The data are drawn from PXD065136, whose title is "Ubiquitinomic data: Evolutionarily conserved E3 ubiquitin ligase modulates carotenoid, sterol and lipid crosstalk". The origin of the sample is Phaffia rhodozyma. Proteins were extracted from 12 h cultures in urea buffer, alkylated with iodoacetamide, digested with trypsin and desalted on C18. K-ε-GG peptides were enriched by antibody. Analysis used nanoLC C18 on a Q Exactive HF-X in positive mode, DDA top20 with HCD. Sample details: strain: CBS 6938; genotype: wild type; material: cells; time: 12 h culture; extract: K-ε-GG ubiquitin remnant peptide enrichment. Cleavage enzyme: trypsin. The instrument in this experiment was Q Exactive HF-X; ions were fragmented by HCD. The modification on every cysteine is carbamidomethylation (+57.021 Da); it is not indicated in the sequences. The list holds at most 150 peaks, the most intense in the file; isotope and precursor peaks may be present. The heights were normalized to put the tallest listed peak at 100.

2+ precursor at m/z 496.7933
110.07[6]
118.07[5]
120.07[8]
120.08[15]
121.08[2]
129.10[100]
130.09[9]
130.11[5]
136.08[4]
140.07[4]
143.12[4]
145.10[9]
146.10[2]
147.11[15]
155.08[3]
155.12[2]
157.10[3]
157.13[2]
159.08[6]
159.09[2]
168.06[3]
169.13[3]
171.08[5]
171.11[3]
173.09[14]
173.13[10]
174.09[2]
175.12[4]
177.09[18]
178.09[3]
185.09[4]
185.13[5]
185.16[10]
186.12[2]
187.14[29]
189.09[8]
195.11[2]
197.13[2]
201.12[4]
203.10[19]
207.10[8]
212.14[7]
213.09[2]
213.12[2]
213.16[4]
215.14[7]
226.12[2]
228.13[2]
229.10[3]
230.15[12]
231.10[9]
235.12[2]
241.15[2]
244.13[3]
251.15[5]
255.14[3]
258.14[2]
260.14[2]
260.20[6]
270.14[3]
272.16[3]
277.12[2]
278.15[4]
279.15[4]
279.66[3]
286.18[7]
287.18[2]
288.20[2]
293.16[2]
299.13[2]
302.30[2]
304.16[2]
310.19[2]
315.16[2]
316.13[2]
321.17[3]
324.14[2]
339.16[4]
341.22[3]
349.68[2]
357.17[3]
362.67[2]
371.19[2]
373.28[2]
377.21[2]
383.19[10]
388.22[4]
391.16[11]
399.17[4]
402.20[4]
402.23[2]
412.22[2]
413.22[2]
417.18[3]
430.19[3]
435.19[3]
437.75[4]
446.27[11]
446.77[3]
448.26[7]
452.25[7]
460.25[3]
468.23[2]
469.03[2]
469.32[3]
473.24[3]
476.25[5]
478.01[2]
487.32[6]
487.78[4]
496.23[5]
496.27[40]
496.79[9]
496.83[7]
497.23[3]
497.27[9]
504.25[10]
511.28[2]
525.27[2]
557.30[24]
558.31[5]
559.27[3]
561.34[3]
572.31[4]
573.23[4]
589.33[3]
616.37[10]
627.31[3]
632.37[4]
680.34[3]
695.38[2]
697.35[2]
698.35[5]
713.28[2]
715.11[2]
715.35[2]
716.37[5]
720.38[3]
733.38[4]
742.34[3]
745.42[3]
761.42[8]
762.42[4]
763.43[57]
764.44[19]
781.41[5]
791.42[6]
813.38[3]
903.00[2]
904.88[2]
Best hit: TKFENLLK 0.99
Formula: C46H77N11O13; Calculated monoisotopic mass: 991.5702 Da; Bonds covered: 7 of 7; Measured neutral mass: 991.572 Da
Marked peaks: 120.08 [immonium F]; 121.08 [immonium F isotope]; 129.10 [y1-H2O]; 130.09 [y1-NH3]; 130.11 [y1-H2O isotope]; 147.11 [y1]; 212.14 [b2-H2O]; 213.12 [b2-NH3]; 230.15 [b2]; 260.20 [y2]; 341.22 [NLL internal]; 357.17 [ENL internal]; 373.28 [y3]; 377.21 [b3]; 391.16 [FEN internal]; 437.75 [y7-NH3(2+)]; 446.27 [y7(2+)]; 446.77 [y7(2+) isotope]; 487.32 [y4]; 487.78 [p-H2O(2+)]; 496.79 [p(2+)]; 504.25 [FENL internal]; 616.37 [y5]; 716.37 [b6-NH3]; 733.38 [b6]; 745.42 [y6-H2O]; 763.43 [y6]; 764.44 [y6 isotope]